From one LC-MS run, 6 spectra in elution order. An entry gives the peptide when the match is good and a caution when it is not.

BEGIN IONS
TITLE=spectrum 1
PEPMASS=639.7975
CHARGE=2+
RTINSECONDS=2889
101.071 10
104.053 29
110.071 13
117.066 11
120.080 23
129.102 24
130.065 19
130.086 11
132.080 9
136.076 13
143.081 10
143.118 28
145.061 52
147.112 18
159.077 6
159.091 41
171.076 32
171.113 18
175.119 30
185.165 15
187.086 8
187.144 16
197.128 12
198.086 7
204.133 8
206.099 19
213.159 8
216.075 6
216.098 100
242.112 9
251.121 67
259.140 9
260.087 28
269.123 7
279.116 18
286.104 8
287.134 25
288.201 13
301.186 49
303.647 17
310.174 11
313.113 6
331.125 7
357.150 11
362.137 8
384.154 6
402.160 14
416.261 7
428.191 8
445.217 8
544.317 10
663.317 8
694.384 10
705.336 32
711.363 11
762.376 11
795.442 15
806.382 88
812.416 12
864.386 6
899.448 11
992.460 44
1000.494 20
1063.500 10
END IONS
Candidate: SGAAWTC[Carbamidomethyl]Q[Deamidated]QLR (confidence 90%) or SGAAWTC[Carbamidomethyl]QQ[Deamidated]LR (confidence 5%)
Formula: C53H83N17O18S
Interpreted peaks (best match): 216.10 -> b(3); 806.38 -> y(6); 145.06 -> b(2); 992.46 -> y(7); 159.09 -> Imm-W; 705.34 -> y(5); 175.12 -> y(1); 287.13 -> b(4); 288.20 -> y(2); 117.07 -> a(2); 101.07 -> Imm-Q; 1063.50 -> y(8); 259.14 -> a(4); 269.12 -> b(4)-H2O; 416.26 -> y(3); 198.09 -> b(3)-H2O

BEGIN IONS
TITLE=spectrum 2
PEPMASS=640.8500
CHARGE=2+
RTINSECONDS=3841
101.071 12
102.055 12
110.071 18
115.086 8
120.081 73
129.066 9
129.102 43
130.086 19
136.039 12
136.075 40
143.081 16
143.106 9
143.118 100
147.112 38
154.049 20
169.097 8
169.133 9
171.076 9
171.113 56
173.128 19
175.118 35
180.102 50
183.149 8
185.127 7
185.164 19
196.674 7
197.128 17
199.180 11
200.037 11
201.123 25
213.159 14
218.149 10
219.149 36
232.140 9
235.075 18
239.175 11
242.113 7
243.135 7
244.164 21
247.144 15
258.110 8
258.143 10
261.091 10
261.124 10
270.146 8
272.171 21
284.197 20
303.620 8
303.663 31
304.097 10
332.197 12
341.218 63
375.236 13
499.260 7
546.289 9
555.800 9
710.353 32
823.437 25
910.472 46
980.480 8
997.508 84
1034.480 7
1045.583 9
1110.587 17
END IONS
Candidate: GLLSSLD[Dehydrated]HTSIR (confidence 65%) or GLLSSLDHT[Dehydrated]SIR (confidence 20%)
Interpreted peaks (best match): 143.12 -> a(2); 997.51 -> y(9); 171.11 -> b(2); 910.47 -> y(8); 175.12 -> y(1); 710.35 -> y(6); 823.44 -> y(7); 284.20 -> b(3); 110.07 -> Imm-H; 1110.59 -> y(10); 375.24 -> y(3); 555.80 -> y(10)++; 980.48 -> y(9)-NH3; 499.26 -> y(9)++

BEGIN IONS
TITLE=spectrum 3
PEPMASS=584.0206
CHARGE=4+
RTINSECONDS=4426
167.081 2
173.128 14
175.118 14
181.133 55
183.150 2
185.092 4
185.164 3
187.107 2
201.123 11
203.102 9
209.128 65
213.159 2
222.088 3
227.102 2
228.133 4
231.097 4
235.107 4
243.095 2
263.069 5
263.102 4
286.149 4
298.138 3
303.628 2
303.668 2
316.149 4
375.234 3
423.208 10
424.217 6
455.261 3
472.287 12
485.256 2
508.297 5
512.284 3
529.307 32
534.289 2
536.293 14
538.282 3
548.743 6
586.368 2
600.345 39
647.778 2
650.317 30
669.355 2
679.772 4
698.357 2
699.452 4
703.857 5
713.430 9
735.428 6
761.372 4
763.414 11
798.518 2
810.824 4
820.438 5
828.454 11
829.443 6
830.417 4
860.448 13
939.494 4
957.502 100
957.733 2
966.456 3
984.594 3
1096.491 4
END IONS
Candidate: no peptide assigned

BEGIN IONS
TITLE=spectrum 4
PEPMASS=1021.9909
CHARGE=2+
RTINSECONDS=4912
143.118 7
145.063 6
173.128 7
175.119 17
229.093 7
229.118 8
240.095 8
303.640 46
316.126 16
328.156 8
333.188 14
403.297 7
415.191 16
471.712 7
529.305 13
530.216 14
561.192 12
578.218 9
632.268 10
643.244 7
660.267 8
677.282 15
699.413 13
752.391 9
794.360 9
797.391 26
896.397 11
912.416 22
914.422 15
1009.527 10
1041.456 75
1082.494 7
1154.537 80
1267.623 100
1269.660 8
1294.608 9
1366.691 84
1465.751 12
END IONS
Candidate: FDSNNVVLIEDN[Ammonia-loss]GNPVGTR (confidence 35%) or FDSNNVVLIEDNGN[Ammonia-loss]PVGTR (confidence 35%) or something unlisted (confidence 30%)
Interpreted peaks (best match): 1267.62 -> y(12); 1366.69 -> y(13); 1154.54 -> y(11); 1041.46 -> y(10); 797.39 -> y(8); 912.42 -> y(9); 175.12 -> y(1); 316.13 -> int. SNN; 415.19 -> int. SNNV; 677.28 -> b(6); 333.19 -> y(3); 529.31 -> y(5); 561.19 -> b(5)-NH3; 1465.75 -> y(14); 578.22 -> b(5); 660.27 -> b(6)-NH3; 229.09 -> int. NN

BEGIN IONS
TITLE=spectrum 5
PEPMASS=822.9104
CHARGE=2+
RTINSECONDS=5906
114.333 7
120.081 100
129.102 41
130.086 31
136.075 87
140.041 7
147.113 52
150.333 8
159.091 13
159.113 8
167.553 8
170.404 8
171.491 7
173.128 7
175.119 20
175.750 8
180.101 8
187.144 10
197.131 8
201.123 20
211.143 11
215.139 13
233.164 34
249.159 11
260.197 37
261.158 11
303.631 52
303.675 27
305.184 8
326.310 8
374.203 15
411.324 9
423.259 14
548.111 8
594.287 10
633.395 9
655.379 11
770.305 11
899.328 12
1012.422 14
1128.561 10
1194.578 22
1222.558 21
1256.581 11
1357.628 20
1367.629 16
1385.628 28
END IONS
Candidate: LFQEDDEIPLYLK with a sodium ion in place of a proton (+21.982 Da); the site is not settled (confidence 90%)
Interpreted peaks: 120.08 -> Imm-F; 136.08 -> Imm-Y; 147.11 -> y(1); 129.10 -> y(1)-H2O; 260.20 -> y(2); 233.16 -> a(2); 130.09 -> y(1)-NH3; 1385.63 -> b(11); 1222.56 -> b(10); 1357.63 -> a(11); 423.26 -> y(3); 1012.42 -> b(8); 899.33 -> b(7); 770.31 -> b(6); 211.14 -> int. IP; 261.16 -> b(2); 633.40 -> y(5)

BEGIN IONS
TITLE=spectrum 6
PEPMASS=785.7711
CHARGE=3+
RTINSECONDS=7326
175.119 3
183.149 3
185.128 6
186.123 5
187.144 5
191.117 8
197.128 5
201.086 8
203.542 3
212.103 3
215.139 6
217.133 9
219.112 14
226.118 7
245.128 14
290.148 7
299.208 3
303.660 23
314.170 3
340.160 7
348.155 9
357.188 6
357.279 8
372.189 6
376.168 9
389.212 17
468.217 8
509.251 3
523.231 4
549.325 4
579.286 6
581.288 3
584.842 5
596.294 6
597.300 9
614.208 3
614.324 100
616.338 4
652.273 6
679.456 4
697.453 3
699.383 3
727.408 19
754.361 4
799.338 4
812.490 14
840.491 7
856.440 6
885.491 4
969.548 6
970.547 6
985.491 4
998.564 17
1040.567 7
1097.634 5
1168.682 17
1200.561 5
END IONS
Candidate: LALK[Carbamidomethyl]TIDWVAFAEIIPQNQK (confidence 70%) or something unlisted (confidence 30%)
Interpreted peaks: 614.32 -> y(5); 727.41 -> y(6); 998.56 -> b(8); 389.21 -> y(3); 1168.68 -> b(10); 219.11 -> int. AF; 812.49 -> b(7); 597.30 -> y(5)-NH3; 348.16 -> int. FAE; 468.22 -> int. PQNQ; 201.09 -> int. AE; 191.12 -> int. AF-CO; 226.12 -> int. PQ; 290.15 -> int. AFA; 340.16 -> int. PQN; 840.49 -> y(7); 1040.57 -> y(9); 970.55 -> y(8) isotope; 969.55 -> y(8); 357.19 -> int. WVA; 215.14 -> int. TI; 372.19 -> y(3)-NH3; 185.13 -> b(2); 197.13 -> int. TI-H2O; 1097.63 -> b(9); 187.14 -> int. TI-CO; 584.84 -> b(10)++; 549.33 -> b(9)++; 679.46 -> b(6)-H2O; 697.45 -> b(6); 299.21 -> int. LK[Carbamidomethyl]; 314.17 -> int. AEI

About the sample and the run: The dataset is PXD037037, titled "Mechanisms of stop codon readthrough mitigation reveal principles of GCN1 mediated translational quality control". Organisms in this study: Caenorhabditis elegans and Homo sapiens. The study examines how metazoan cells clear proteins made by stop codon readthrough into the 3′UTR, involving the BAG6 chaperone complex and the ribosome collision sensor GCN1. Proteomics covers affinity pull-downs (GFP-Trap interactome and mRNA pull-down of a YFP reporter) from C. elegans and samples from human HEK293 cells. For digestion, trypsin was used. Mass spectrometer Q Exactive HF, fragmentation HCD.